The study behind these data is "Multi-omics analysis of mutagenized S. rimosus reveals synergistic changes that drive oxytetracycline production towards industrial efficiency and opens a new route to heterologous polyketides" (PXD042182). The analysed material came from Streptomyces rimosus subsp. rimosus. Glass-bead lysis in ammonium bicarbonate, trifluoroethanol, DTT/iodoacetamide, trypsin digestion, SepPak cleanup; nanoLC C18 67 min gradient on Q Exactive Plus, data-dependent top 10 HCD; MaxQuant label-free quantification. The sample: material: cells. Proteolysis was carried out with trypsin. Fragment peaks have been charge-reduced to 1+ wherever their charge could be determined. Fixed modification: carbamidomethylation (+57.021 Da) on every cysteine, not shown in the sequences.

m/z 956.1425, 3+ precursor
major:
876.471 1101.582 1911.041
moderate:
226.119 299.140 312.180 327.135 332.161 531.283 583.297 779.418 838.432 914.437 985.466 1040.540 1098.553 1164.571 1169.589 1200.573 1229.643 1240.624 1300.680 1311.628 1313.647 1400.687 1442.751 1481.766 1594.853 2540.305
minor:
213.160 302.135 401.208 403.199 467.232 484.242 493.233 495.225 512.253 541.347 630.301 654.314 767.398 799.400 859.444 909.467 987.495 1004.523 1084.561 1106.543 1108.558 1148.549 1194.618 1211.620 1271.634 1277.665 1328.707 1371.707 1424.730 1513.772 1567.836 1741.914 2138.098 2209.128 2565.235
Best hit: YYPAYAGPELDALAAAQPQPPVAAEHR (secure)
Modified residues: none
Formula: C131H192N34O39
Precursor error: -1.0 ppm
Explained intensity: 57%
Backbone bonds with an ion: 16 of 26
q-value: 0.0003
Organism: Streptomyces rimosus
Neutral mass: 2865.406 Da
Annotation:
  1101.582 y10
  876.471 y8
  299.140 a2
  779.418 y7
  332.161 int YPA
  226.119 int QP
  1300.680 y12
  1442.751 y14
  1229.643 y11
  583.297 y5
  327.135 b2
  312.180 y2
  2540.305 y25
  1211.620 y11-H2O
  1371.707 y13
  987.495 y9-NH3
  1004.523 y9
  2138.098 y21
  403.199 int PAYA
  1084.561 y10-NH3
  1424.730 y14-H2O
  495.225 b4
  512.253 y4
  467.232 a4
  2209.128 y22
  1741.914 y17
  859.444 y8-NH3